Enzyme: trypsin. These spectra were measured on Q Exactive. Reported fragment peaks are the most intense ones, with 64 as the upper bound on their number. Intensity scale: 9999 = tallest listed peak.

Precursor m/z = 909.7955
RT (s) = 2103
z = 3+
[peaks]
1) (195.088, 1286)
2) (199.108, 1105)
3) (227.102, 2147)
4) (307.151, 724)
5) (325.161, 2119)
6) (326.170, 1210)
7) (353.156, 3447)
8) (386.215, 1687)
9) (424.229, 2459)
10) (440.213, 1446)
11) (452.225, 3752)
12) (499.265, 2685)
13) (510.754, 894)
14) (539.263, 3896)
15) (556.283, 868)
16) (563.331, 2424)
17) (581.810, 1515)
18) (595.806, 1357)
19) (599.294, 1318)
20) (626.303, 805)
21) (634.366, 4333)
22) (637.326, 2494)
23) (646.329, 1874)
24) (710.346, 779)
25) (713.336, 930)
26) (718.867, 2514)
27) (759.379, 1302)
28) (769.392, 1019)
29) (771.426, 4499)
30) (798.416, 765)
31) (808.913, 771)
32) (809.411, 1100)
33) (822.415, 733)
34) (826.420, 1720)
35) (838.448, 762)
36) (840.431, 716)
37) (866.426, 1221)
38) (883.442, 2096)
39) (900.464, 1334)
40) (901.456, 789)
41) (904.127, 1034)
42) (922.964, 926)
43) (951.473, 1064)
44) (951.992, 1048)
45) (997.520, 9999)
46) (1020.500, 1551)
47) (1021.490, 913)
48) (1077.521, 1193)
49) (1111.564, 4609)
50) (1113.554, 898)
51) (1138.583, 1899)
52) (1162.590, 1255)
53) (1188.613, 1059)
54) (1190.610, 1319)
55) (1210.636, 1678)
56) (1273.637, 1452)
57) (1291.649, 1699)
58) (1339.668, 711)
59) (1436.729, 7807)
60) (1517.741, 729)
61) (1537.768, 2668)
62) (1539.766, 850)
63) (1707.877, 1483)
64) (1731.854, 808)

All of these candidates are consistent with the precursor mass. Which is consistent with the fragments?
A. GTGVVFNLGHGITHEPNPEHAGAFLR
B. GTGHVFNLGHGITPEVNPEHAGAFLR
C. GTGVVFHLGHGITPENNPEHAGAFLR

Answer: B, GTGHVFNLGHGITPEVNPEHAGAFLR. Count of matched b and y ions: 10 for A, 36 for B and 10 for C.

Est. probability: 0.99
Marked peaks: 563.331: y(5); 634.366: y(6) +A; 771.426: y(7) +H; 386.215: y(7)++; 900.464: y(8) +E; 997.520: y(9) +P; 499.265: y(9)++; 1111.564: y(10) +N; 556.283: y(10)++; 1210.636: y(11) +V; 1339.668: y(12) +E; 1436.729: y(13) +P; 718.867: y(13)++; 1537.768: y(14) +T; 769.392: y(14)++; 1707.877: y(16) +GI; 922.964: y(17)++ +H; 951.473: y(18)++ +G; 1138.583: y(21)++ +FNL; 353.156: b(4); 452.225: b(5) +V; 599.294: b(6) +F; 713.336: b(7) +N; 826.420: b(8) +L; 883.442: b(9) +G; 1020.500: b(10) +H; 510.754: b(10)++; 1077.521: b(11) +G; 539.263: b(11)++; 1190.610: b(12) +I; 595.806: b(12)++; 1291.649: b(13) +T; 646.329: b(13)++; 1517.741: b(15) +PE; 759.379: b(15)++; 808.913: b(16)++ +V; 710.346: y(13)-NH3++; 1273.637: b(13)-H2O; 637.326: b(13)-H2O++; 325.161: a(4); 424.229: a(5); 904.127: parent-NH3+++; 195.088: int. GH; 199.108: int. TP; 227.102: int. PE; 326.170: int. PEV; 440.213: int. PEVN; 809.411: b(16)++ 13C